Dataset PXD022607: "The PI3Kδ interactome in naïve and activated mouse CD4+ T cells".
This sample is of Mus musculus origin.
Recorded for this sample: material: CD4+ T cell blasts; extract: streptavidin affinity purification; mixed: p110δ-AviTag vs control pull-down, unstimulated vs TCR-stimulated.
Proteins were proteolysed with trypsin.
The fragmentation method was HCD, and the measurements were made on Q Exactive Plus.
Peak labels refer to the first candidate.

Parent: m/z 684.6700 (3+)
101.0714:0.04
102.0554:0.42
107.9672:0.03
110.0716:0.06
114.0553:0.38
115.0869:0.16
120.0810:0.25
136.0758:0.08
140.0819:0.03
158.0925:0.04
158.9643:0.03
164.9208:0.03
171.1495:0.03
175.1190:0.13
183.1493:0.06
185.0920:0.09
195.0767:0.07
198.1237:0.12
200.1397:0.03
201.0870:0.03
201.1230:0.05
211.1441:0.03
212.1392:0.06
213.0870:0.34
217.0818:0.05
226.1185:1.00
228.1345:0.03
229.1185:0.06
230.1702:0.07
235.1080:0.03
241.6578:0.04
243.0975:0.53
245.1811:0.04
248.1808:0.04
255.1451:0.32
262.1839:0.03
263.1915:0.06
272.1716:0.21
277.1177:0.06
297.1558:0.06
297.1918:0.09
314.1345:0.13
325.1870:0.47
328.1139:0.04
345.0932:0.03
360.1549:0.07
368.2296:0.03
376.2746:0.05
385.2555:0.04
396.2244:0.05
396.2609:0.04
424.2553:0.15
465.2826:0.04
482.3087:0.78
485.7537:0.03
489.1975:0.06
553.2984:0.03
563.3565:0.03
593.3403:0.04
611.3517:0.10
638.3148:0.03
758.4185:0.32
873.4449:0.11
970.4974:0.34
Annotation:
* 226.12 = int(PQ)
* 482.31 = y4
* 243.10 = b2
* 325.19 = int(PQV)
* 102.06 = immonium E
* 114.06 = b1
* 970.50 = y8
* 213.09 = int(DP)
* 758.42 = y6
* 255.15 = y2-NH3
* 120.08 = immonium F
* 272.17 = y2
* 424.26 = int(PQVV)
* 314.13 = b3
* 175.12 = y1
* 198.12 = int(PQ-CO)
* 873.44 = y7
* 611.35 = y5
* 185.09 = int(DP-CO)
* 360.15 = int(PDF)
* 183.15 = int(PL-CO)
* 277.12 = int(FE)
* 229.12 = int(VE)
* 489.20 = int(PDFE)
* 297.16 = int(APQ)
* 217.08 = int(TD)
* 396.22 = int(APQV)
* 201.12 = int(VE-CO)
* 101.07 = immonium Q
* 385.26 = y3
* 328.11 = int(DPD)
* 465.28 = y4-NH3
* 241.66 = y4 2+
* 158.09 = y1-NH3
* 593.34 = y5-H2O
* 553.30 = int(PQVVE)
* 368.23 = y3-NH3
* 211.14 = int(PL)
* 200.14 = int(QV-CO)
* 638.31 = b6
* 228.13 = int(QV)
* 485.75 = y8 2+
* 201.09 = int(EA)
Proposed sequence: [Acetyl]-AEAPQVVETDPDFEPLPR [99%]
Mods: acetylation on the N-terminus
Theoretical neutral mass: 2050.9848 Da
Error: +1.7 ppm
Share of listed intensity explained: 87%
Bond coverage: 12 of 17
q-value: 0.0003
Protein match: Forkhead box protein O1 (Foxo1, Q9R1E0)
Location: 2-19
Taxon: Mus musculus
Observed mass: 2050.988 Da
Order taken from the database: P4-V6, V7-D10